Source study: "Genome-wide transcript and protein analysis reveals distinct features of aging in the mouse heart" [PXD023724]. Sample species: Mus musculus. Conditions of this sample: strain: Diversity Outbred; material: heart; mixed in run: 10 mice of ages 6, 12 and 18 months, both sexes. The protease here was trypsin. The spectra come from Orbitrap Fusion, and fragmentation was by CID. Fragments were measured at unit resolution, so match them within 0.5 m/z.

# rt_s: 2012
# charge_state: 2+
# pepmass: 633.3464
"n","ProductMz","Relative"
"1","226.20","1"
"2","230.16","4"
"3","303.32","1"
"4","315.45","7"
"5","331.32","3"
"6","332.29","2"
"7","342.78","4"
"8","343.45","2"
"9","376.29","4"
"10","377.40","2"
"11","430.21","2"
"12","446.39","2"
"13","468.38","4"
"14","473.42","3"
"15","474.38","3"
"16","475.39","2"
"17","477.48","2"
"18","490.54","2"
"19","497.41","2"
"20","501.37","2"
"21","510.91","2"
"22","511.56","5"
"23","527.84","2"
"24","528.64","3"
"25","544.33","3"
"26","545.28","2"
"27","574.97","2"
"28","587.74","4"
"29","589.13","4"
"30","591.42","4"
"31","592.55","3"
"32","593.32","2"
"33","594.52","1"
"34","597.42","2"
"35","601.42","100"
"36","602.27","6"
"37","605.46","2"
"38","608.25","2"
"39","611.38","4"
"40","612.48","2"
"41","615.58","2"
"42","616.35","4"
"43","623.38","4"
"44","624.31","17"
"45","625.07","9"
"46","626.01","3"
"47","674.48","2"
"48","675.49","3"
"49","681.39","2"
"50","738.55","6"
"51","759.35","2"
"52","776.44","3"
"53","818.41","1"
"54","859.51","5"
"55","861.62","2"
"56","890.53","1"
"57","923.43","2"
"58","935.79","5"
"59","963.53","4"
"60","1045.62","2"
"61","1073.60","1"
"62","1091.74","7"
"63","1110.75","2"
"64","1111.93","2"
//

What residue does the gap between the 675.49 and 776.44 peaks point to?
They sit 100.95 apart, and that matches threonine (T) (residue mass 101.05).

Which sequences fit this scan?
[TMT6plex]-IM[Oxidation]TFPQQR
Certainty: 0.99

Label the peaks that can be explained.
675.49 (y5); 776.44 (y6); 591.42 (b3); 738.55 (b4); 963.53 (b6); 1091.74 (b7); 315.45 (a1); 624.31 (p-H2O++)